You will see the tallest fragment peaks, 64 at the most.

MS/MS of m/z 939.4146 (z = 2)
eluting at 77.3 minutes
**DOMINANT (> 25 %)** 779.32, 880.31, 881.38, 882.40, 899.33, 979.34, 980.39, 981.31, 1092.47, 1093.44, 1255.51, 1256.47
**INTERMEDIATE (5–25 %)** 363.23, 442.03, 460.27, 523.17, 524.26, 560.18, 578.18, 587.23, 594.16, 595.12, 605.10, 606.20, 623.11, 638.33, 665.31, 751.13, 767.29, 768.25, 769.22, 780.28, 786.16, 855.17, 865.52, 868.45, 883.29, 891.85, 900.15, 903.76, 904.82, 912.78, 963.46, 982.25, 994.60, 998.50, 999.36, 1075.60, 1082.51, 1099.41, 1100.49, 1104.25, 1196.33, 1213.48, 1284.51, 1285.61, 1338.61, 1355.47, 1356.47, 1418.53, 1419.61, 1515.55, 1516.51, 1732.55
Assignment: DENTYYIVTNAAC[Carbamidomethyl]SEK (99%)
Modified residues: carbamidomethylation on C13
Elemental formula: C79H120N20O31S
Precursor mass error: -0.1 ppm
Matched intensity: 71%
Source protein: Probable aminomethyltransferase, mitochondrial (gcv1, O14110)
Residues: 126-141
Protein's organism: Schizosaccharomyces pombe
Measured neutral mass: 1876.815 Da
Annotated peaks:
* 363.23 = y3
* 442.03 = b4-H2O
* 460.27 = b4
* 523.17 = y4
* 524.26 = y4 M+1
* 594.16 = y5
* 605.10 = b5-H2O
* 623.11 = b5
* 665.31 = y6
* 768.25 = b6-H2O
* 779.32 = y7
* 780.28 = y7 M+1
* 786.16 = b6
* 880.31 = y8
* 899.33 = b7
* 900.15 = b7 M+1
* 979.34 = y9
* 980.39 = y9 M+1
* 998.50 = b8
* 999.36 = b8 M+1
* 1092.47 = y10
* 1093.44 = y10 M+1
* 1099.41 = b9
* 1196.33 = b10-NH3
* 1213.48 = b10
* 1255.51 = y11
* 1256.47 = y11 M+1
* 1284.51 = b11
* 1338.61 = b12-NH3
* 1355.47 = b12
* 1356.47 = b12 M+1
* 1418.53 = y12
* 1419.61 = y12 M+1
* 1515.55 = b13
* 1516.51 = b13 M+1

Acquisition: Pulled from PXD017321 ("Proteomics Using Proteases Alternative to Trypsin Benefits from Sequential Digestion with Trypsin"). The biological material was derived from Schizosaccharomyces pombe OY26. The sample: strain: oy26; material: whole cell lysate; extract: in-gel digest with AspN. The digesting enzyme was Asp-N. Peptides were fragmented with CID and the spectra were recorded on LTQ Orbitrap Elite. Low-resolution MS/MS; allow 0.5 m/z on fragment masses.